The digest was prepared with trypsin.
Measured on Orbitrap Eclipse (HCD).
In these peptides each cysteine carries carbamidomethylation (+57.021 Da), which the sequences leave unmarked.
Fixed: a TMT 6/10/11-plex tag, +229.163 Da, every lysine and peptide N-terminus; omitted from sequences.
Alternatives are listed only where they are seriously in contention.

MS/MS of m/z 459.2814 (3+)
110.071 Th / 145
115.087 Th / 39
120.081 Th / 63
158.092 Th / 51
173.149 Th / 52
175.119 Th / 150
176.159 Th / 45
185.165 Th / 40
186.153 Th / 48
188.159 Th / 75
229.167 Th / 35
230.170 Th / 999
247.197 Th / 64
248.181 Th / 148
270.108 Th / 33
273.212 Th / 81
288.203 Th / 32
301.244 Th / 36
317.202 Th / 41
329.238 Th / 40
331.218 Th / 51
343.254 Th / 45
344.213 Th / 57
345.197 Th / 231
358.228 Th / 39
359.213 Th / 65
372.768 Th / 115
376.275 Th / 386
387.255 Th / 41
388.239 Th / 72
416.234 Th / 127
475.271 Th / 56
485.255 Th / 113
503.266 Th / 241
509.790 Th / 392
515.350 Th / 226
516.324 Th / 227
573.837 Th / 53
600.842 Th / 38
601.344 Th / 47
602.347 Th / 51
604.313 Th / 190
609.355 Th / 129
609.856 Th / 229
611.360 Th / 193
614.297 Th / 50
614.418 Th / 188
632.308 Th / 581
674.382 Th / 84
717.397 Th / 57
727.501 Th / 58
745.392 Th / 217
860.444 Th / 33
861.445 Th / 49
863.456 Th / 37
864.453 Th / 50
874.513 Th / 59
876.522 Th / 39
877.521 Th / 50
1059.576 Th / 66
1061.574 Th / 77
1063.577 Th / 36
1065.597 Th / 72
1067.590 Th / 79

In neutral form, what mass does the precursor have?
The expression (m/z − 1.00728) × 3 evaluates to 1374.822 Da.

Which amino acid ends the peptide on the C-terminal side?
Lysine, written K.

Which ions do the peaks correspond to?
y1+: 376.275
y4++: 372.768
y7++: 516.324
b1+: 345.197
b2+: 416.234
b3+: 503.266
b4+: 632.308
b5+: 745.392
y2-NH3+: 515.350
y3-NH3+: 614.418
y4-NH3+: 727.501
b3-H2O+: 485.255
b4-H2O+: 614.297
a1+: 317.202
a2+: 388.239
a3+: 475.271
a4+: 604.313
a5+: 717.397
intact tag: 230.170

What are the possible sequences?
DASELVRK, near certain, 99%